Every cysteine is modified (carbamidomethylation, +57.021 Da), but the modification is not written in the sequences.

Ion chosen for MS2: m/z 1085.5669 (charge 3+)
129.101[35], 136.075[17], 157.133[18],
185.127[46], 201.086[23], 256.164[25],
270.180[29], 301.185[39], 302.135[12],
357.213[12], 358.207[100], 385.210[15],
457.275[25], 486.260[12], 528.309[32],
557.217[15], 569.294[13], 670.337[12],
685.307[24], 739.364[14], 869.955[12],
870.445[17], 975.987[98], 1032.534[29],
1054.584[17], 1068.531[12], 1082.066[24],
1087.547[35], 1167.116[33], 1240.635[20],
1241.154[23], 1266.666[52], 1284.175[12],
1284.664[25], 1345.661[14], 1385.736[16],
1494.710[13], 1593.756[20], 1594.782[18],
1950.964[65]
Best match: LAAETTTSFGIVIPDSAGEKPDQGEVIAVGPGK (0.99)
Formula: C143H232N36O50
Intensity explained: 77%
Bond coverage: 17 of 32
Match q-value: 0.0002
Residues the ladder does not order: L1-A2, G10-I11, P14-D15, S16-K20, P21-D22, Q23-I27, P31-K33
Assigned peaks: 358.207 [y4] | 975.987 [y20++] | 1950.964 [y20] | 1266.666 [y13] | 185.127 [b2] | 301.185 [y3] | 129.101 [y1-H2O] | 1167.116 [y24++] | 528.309 [y6] | 1032.534 [y21++] | 270.180 [int GIV] | 457.275 [y5] | 256.164 [b3] | 1082.066 [y22++] | 201.086 [int AE] | 1240.635 [y25++] | 157.133 [a2] | 1054.584 [y11] | 385.210 [b4] | 557.217 [int PDSAGE] | 569.294 [b6-H2O] | 302.135 [int AET] | 869.955 [y18++] | 1284.175 [y26++] | 670.337 [b7-H2O] | 486.260 [b5] | 357.213 [a4]

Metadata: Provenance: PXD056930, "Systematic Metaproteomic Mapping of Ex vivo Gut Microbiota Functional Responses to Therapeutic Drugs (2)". Sample conditions: organism: human gut metagenome; material: feces (ex vivo cultured gut microbiota). Protease for the digest: trypsin. Acquisition details: instrument Orbitrap Exploris 480, fragmentation HCD.